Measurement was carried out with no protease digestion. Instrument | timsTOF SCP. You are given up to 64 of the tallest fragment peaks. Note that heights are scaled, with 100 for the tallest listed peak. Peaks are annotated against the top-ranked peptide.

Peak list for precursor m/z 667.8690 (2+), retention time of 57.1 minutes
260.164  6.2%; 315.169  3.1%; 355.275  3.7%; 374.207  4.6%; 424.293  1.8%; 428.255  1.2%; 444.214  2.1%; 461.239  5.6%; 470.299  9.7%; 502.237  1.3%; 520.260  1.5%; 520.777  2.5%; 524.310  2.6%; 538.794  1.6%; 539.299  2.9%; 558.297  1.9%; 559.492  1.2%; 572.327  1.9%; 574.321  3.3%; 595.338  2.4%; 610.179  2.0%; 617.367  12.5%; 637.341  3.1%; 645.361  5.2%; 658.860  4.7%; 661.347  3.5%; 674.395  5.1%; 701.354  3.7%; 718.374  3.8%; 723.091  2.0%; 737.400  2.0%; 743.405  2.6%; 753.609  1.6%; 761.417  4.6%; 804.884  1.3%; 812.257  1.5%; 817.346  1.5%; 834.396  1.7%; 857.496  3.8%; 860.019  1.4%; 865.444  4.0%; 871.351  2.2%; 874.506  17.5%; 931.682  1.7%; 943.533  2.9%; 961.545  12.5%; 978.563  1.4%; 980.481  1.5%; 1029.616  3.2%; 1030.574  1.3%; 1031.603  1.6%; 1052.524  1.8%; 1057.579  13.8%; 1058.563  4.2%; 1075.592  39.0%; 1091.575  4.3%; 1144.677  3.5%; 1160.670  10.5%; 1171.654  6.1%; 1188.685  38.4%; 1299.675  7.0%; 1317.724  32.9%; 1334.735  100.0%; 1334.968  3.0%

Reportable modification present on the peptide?
No, none.

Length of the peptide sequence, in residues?
12 residues long.

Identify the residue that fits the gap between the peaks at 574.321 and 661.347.
The distance between the peaks is 87.026, which fits the residue mass of serine (S), 87.032.

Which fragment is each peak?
{"y2": 260.164, "internal-LSN": 315.169, "b3": 355.275, "y3": 374.207, "internal-LSNL": 428.255, "y4-NH3": 444.214, "y4": 461.239, "b4": 470.299, "y5": 574.321, "b5": 617.367, "prec-H2O++": 658.860, "y6": 661.347, "b6": 674.395, "y7-NH3": 701.354, "y7": 718.374, "b7-H2O": 743.405, "b7": 761.417, "b8-NH3": 857.496, "y8": 865.444, "b8": 874.506, "b9-H2O": 943.533, "b9": 961.545, "y9": 980.481, "b10-H2O": 1057.579, "b10-NH3": 1058.563, "b10": 1075.592, "a11": 1160.670, "b11-NH3": 1171.654, "b11": 1188.685, "prec": 1334.735}

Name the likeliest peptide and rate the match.
KLLDFGSLSNLQ (confidence 99%)

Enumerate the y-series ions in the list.
y2, y3, y4, y5, y6, y7, y8 and y9.